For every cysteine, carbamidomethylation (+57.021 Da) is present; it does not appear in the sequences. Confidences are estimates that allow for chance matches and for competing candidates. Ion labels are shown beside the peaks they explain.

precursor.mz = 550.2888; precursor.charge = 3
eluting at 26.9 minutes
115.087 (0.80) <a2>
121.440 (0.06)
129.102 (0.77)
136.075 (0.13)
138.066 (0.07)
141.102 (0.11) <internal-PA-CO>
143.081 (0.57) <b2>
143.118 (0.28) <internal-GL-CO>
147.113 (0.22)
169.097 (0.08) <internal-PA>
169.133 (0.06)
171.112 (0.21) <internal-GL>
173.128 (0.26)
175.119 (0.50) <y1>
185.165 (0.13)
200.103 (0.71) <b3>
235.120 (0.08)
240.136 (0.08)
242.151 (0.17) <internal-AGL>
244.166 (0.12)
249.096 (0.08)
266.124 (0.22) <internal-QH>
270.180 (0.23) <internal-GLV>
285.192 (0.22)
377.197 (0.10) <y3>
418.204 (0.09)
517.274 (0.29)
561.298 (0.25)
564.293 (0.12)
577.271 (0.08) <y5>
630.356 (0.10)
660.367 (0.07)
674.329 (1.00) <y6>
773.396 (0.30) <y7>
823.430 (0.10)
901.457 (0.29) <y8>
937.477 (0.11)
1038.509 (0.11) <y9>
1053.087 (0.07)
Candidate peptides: {"AAGLVAQHQVPAEAMR": "99%"}
Mods: none | Monoisotopic mass: 1647.8515 Da | Mass error: -4.2 ppm | Intensity explained: 62% | Bonds covered: 9 of 15 | Measured neutral mass: 1647.845 Da | Order not shown by the fragments: L4-Q7, A12-E13, A14-M15

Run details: The sample is from Microbacterium sp. Experimental condition: strain: HG3. The peptides result from digestion with trypsin. The mass spectrometer used for acquisition was Q Exactive HF.